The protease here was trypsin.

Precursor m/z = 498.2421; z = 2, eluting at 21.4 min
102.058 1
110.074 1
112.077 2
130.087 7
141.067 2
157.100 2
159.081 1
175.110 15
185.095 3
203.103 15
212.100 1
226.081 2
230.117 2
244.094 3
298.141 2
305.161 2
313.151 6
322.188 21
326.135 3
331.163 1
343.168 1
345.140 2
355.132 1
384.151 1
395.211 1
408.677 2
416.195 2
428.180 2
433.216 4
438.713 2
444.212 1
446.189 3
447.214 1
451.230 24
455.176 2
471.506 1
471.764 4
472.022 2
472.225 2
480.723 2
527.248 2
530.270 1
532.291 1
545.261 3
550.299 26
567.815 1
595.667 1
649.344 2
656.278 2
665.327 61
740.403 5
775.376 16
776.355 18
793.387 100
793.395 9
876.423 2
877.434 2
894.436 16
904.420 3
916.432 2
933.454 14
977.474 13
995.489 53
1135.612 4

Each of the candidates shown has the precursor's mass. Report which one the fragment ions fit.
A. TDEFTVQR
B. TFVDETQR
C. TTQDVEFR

The answer is C.

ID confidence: confident
Labelled peaks: 175.110 (a2); 185.095 (b2-H2O); 203.103 (b2); 244.094 (int(QD)); 305.161 (y2-NH3); 313.151 (b3-H2O); 322.188 (y2); 331.163 (b3); 345.140 (int(TQD)); 428.180 (b4-H2O); 433.216 (y3-H2O); 438.713 (y7-H2O^2); 444.212 (int(TQDV)); 446.189 (b4); 451.230 (y3); 527.248 (b5-H2O); 532.291 (y4-H2O); 545.261 (b5); 550.299 (y4); 665.327 (y5); 775.376 (y6-H2O); 776.355 (y6-NH3); 793.387 (y6); 876.423 (y7-H2O); 877.434 (y7-H2O M+1); 894.436 (y7)